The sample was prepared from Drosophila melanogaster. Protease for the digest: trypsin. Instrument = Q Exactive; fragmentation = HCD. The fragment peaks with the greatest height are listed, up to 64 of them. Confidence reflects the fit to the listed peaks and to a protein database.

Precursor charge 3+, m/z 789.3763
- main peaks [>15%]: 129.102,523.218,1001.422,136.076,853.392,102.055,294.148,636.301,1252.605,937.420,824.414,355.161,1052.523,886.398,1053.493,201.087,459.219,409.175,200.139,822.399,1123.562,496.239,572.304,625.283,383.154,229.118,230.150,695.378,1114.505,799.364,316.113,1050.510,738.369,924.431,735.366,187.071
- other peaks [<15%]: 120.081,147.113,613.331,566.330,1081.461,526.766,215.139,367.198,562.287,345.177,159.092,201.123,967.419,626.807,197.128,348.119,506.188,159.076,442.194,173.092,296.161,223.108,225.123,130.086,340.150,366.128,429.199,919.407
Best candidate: KAPPTAEELDAELDSYINDM(+15.99)K [0.99]
Elemental formula: C101H160N24O39S | Theoretical neutral mass: 2365.0995 Da | Matched intensity: 79% | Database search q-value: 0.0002 | From protein: LD24793p (Ref1, Q9V3E7) | Location: 245-265 | Protein's organism: Drosophila melanogaster | Stretches of unproven order: K1-A2, P3-A6, L9-D10
Assigned peaks: immonium E at 102.055, y1-H2O at 129.102, y1-NH3 at 130.086, immonium Y at 136.076, y1 at 147.113, int(DA-CO) at 159.076, int(TA) at 173.092, int(DA) at 187.071, b2 at 200.139, int(AE) at 201.087, int(LD-CO) at 201.123, int(LD) at 229.118, y2-CH4SO at 230.150, y2 at 294.148, int(PPT) at 296.161, int(DAE) at 316.113, y3-CH4SO at 345.177, int(DSY-H2O) at 348.119, int(DSY) at 366.128, int(APPT) at 367.198, y3 at 409.175, int(ELDA) at 429.199, y4-CH4SO at 459.219, int(PPTAE) at 496.239, y4-NH3 at 506.188, y4 at 523.218, b10++ at 526.766, b11++ at 562.287, b6 at 566.330, y5-CH4SO at 572.304, int(PPTAEE) at 625.283, b12++ at 626.807, y5 at 636.301, b7 at 695.378, y6-CH4SO at 735.366, y6 at 799.364, y7-CH4SO at 822.399, b8 at 824.414, y7 at 886.398, y8-CH4SO at 937.420, y8 at 1001.422, y9-CH4SO at 1050.510, b10 at 1052.523, y9 at 1114.505, b11 at 1123.562, b12 at 1252.605